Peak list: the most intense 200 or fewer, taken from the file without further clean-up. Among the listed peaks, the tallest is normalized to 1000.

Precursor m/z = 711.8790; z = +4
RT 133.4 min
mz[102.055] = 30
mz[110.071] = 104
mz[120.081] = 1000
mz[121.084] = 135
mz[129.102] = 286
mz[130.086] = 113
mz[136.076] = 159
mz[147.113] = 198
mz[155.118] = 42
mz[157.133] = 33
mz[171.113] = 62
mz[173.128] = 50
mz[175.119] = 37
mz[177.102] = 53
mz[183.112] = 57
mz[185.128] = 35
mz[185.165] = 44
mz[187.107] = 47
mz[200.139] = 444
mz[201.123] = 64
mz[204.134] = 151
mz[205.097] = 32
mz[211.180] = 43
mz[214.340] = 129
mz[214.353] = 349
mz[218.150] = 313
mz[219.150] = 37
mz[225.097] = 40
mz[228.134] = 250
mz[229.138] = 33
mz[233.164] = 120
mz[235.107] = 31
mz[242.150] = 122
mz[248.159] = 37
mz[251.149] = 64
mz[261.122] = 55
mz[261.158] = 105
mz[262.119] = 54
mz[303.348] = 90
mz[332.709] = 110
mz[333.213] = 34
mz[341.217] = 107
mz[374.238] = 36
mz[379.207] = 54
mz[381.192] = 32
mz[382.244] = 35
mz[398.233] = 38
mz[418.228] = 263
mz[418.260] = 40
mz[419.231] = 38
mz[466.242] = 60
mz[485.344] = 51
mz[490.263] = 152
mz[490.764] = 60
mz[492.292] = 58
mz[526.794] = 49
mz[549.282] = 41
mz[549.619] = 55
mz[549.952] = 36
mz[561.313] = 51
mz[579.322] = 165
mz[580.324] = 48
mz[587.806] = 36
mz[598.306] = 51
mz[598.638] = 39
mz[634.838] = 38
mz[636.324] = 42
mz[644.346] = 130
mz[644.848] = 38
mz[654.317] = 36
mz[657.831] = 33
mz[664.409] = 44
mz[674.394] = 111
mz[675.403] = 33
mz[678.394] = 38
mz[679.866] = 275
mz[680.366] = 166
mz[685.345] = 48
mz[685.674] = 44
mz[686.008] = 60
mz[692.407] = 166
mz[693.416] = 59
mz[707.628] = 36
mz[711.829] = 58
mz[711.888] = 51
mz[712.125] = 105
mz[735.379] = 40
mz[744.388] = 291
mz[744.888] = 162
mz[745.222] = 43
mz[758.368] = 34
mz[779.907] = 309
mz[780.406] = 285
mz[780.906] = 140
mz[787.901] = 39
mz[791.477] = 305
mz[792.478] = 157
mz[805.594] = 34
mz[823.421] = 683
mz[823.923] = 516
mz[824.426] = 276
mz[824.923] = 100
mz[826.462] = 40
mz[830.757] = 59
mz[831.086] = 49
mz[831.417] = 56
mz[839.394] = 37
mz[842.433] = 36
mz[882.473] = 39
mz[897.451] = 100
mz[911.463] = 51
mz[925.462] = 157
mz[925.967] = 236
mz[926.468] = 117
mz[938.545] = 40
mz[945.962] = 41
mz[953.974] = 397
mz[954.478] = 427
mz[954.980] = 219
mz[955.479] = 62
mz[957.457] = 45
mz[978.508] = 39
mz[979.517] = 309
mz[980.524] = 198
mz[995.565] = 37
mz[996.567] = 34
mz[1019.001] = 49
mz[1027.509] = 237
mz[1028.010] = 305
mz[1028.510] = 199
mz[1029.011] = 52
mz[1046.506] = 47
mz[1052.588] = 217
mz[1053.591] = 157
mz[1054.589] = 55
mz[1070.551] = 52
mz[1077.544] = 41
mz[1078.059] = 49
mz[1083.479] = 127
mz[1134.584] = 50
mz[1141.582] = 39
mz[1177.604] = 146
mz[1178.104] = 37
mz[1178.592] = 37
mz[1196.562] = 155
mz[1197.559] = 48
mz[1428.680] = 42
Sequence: IGAIHSIVFGGFSAEALKDRIEDAEAK, 99%
Elemental formula: C127H202N34O40
Explained intensity: 72%
Bond coverage: 21 of 26
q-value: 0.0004
Precursor neutral mass: 2843.487 Da
Identified fragments: F immonium (120.08) | y(15)^2 (823.42) | y(15)^2 iso1 (823.92) | y(2)-H2O (200.14) | y(18)^2 iso1 (954.48) | y(18)^2 (953.97) | y(2) (218.15) | y(14)^2 (779.91) | b(8) (791.48) | y(19)^2 iso1 (1028.01) | y(13)^2 (744.39) | y(1)-H2O (129.10) | y(14)^2 iso1 (780.41) | y(15)^2 iso2 (824.43) | y(12)^2 (679.87) | y(4) (418.23) | y(19)^2 (1027.51) | y(17)^2 iso1 (925.97) | y(18)^2 iso2 (954.98) | b(11) (1052.59) | y(19)^2 iso2 (1028.51) | y(1) (147.11) | y(12)^2 iso1 (680.37) | b(7) (692.41) | b(6) (579.32) | y(13)^2 iso1 (744.89) | b(11) iso1 (1053.59) | y(17)^2 (925.46) | b(8) iso1 (792.48) | y(14)^2 iso2 (780.91) | F immonium iso1 (121.08) | y(11)^2 (644.35) | b(3) (242.15) | y(17)^2 iso2 (926.47) | y(1)-NH3 (130.09) | b(7)-H2O (674.39) | H immonium (110.07) | y(15)^2 iso3 (824.92) | internal IH (251.15) | y(2)-NH3 (201.12) | y(18)^2 iso3 (955.48) | b(2) (171.11) | y(19)^3 iso2 (686.01) | y(8)^2 (466.24) | y(23)^3 (830.76) | b(7) iso1 (693.42) | b(5) (492.29) | y(23)^3 iso2 (831.42) | y(15)^3 iso1 (549.62) | b(11) iso2 (1054.59) | internal FGG (262.12) | internal GAIH (379.21) | internal FG-CO (177.10) | y(19)^2 iso3 (1029.01) | y(16)^3 (598.31) | b(6)-H2O (561.31) | y(23)^3 iso1 (831.09) | b(11)^2 (526.79) | y(19)-NH3^2 (1019.00) | b(6) iso1 (580.32) | y(19)^3 (685.35) | y(9) (1046.51) | y(19)^3 iso1 (685.67) | a(7) (664.41) | y(18)^3 (636.32) | y(15)^3 (549.28) | y(13)-H2O^2 (735.38) | internal HS (225.10) | b(9) (938.55) | y(16)^3 iso1 (598.64) | y(4) iso1 (419.23) | b(13)-H2O^2 (634.84) | y(11)^2 iso1 (644.85) | b(10) (995.57) | y(10)^2 (587.81) | y(15)^3 iso2 (549.95) | prec-NH3^4 (707.63) | internal AI (185.13) | b(10) iso1 (996.57) | b(7)-H2O iso1 (675.40) | internal AI-CO (157.13) | internal FG (205.10) | internal FS (235.11) | E immonium (102.06)

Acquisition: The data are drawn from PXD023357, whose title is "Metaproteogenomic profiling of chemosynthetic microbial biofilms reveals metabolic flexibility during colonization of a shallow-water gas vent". The digesting enzyme was trypsin.